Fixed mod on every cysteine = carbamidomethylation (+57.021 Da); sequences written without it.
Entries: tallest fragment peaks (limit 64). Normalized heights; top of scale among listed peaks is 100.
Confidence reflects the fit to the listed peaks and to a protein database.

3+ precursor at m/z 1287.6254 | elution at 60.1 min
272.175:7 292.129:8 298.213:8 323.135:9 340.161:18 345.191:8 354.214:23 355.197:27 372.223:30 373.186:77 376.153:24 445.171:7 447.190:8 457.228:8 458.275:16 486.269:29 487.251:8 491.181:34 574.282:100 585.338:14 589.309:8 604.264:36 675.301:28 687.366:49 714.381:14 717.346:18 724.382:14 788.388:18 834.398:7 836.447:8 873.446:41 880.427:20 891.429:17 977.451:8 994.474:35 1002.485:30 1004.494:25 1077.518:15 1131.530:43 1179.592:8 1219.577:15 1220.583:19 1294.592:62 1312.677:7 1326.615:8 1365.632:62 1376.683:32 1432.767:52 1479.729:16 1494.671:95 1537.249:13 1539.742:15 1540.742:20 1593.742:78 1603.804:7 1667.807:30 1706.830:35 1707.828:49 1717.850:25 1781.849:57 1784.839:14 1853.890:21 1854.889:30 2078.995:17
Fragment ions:
ion	m/z
y3 +QPK	372.223
y4 +D	487.251
y5 +S	574.282
y6 +I	687.366
y7 +W	873.446
y8 +E	1002.485
y9 +E	1131.530
y10 +Y	1294.592
y11 +A	1365.632
y12 +E	1494.671
b4	457.228
b5 +M(ox)	604.264
b6 +I	717.346
b7 +A	788.388
b13	1376.683
b14 +Y	1539.742
b15 +Q	1667.807
b16 +N	1781.849
b16 2+	891.429
y3-H2O	354.214
y3-NH3	355.197
b7-CH4SO	724.382
b15-CH4SO	1603.804
b16-CH4SO	1717.850
int(YQ)	292.129
int(QNP)	340.161
int(IDM(ox))	376.153
int(EEW)	445.171
int(DM(ox)IA)	447.190
int(DIDM(ox))	491.181
int(PSHGPI)	589.309
b14 13C	1540.742
Ranking:
1. LDIDM(ox)IAPSHGPIYQNPDFIIEAYEEWISDQPK, probability 90%
Chemical formula: C176H258N40O56S; Calculated mass: 3859.8291 Da; Cleavages seen: 18 of 32; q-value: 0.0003; Order not fixed by the main ion series: L1-D4, P8-I13, P17-I21, Q31-K33

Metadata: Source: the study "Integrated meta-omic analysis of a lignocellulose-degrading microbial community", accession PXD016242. The sample: organism: SEM1b microbial consortium (Ruminiclostridium thermocellum, Coprothermobacter proteolyticus, Methanothermobacter thermautotrophicus and others); material: cells from culture; medium: spruce cellulose medium; time: 18 h. The protein sample was treated with trypsin for digestion. Mass spectrometer Q Exactive, fragmentation HCD.